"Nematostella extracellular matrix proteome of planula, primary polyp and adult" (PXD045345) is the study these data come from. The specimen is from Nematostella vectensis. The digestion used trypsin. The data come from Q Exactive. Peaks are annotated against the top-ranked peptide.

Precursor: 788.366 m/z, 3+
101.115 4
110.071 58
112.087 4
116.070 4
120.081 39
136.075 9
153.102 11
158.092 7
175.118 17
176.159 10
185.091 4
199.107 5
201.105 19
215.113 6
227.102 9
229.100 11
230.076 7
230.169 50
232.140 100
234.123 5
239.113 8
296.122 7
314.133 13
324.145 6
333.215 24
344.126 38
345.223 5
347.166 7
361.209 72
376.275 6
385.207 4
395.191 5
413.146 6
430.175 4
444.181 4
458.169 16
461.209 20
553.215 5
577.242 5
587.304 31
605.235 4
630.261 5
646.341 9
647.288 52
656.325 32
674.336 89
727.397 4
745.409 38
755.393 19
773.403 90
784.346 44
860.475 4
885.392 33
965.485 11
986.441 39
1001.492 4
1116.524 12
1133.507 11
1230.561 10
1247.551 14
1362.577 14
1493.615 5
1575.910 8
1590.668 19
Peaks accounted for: 175.12 -> y1 +R | 232.14 -> y2 +G | 347.17 -> y3 +D | 461.21 -> y4 +N | 647.29 -> y5 +W | 324.15 -> y5 2+ | 784.35 -> y6 +H | 885.39 -> y7 +T | 986.44 -> y8 +T | 1133.51 -> y9 +F | 1247.55 -> y10 +N | 1362.58 -> y11 +D | 1493.62 -> y12 +M | 1590.67 -> y13 +P | 361.21 -> b1 +[+229.1629]-M | 587.30 -> b3 +PE | 674.34 -> b4 +S | 773.40 -> b5 +V | 1001.49 -> b7 +PM | 1116.52 -> b8 +D | 1230.56 -> b9 +N | 158.09 -> y1-NH3 | 215.11 -> y2-NH3 | 444.18 -> y4-NH3 | 630.26 -> y5-NH3 | 656.33 -> b4-H2O | 755.39 -> b5-H2O | 333.22 -> a1 | 646.34 -> a4 | 745.41 -> a5 | 199.11 -> internal PE-CO | 201.11 -> internal PM-CO | 227.10 -> internal PE | 229.10 -> internal PM | 230.08 -> internal DN | 239.11 -> internal TH | 296.12 -> internal PES-H2O | 314.13 -> internal PES | 344.13 -> internal PMD | 458.17 -> internal PMDN | 553.22 -> internal HWND | 605.24 -> internal PMDNF | 110.07 -> H immonium | 112.09 -> R-NH3 immonium | 120.08 -> F immonium | 230.17 -> whole tag
ID: [+229.1629]-MPESVPMDNFTTHWNDGR
Chance of being right: 99%
Lower-ranked matches: none
Modifications: a TMT 6/10/11-plex tag on the N-terminus
Elemental formula: C99[13C]4H152N27[15N]O32S2
Backbone bonds with an ion: 16 of 17
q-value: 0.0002
From protein: Calponin-homology (CH) domain-containing protein (NEMVEDRAFT_v1g239614, A7RNL3)
Location: 500-517